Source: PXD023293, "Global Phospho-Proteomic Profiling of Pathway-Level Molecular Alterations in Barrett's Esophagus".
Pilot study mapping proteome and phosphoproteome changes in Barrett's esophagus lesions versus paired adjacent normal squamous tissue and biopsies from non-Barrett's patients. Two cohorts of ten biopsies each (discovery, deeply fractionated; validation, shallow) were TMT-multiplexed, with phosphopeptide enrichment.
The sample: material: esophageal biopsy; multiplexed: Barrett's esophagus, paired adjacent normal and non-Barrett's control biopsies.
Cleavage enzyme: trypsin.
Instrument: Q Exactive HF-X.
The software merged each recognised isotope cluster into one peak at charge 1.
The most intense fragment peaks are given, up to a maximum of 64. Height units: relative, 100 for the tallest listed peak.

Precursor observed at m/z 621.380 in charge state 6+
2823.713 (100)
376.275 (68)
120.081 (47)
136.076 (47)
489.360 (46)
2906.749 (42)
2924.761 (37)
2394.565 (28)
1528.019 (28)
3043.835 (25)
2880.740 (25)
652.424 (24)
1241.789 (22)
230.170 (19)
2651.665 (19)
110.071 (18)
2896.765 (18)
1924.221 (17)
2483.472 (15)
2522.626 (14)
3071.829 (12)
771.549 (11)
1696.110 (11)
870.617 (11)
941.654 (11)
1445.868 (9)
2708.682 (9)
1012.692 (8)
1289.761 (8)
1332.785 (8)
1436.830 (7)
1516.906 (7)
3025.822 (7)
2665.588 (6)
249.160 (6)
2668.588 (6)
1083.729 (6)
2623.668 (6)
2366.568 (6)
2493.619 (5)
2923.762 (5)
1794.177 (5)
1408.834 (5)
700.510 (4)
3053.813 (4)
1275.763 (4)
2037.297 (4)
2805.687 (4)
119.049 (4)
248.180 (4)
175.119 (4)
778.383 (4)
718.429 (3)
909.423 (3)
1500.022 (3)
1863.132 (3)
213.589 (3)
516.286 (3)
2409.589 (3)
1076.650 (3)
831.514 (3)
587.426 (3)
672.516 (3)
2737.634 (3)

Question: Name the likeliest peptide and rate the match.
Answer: [+229.1629]-K[+229.1629]IAVAAASK[+229.1629]PAVEIK[+229.1629]QEGDTFYIK[+229.1629], 99%

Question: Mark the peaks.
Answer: 376.275 -> y1 | 489.360 -> y2 | 652.424 -> y3 | 587.426 -> b1 | 700.510 -> b2 | 771.549 -> b3 | 870.617 -> b4 | 941.654 -> b5 | 1012.692 -> b6 | 1083.729 -> b7 | 1528.019 -> b9 | 1696.110 -> b11 | 1924.221 -> b13 | 2037.297 -> b14 | 2394.565 -> b15 | 2522.626 -> b16 | 2651.665 -> b17 | 2708.682 -> b18 | 2823.713 -> b19 | 2924.761 -> b20 | 3071.829 -> b21 | 2805.687 -> b19-H2O | 2906.749 -> b20-H2O | 3053.813 -> b21-H2O | 672.516 -> a2 | 1500.022 -> a9 | 2366.568 -> a15 | 2623.668 -> a17 | 2896.765 -> a20 | 3043.835 -> a21 | 120.081 -> immonium F | 136.076 -> immonium Y | 230.170 -> tag ion

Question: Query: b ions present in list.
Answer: b1, b2, b3, b4, b5, b6, b7, b9, b11, b13, b14, b15, b16, b17, b18, b19, b20 and b21.

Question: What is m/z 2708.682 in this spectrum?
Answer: It is b18 at m/z 2708.682: the first 18 residues (KIAVAAASKPAVEIKQEG), charge 1+.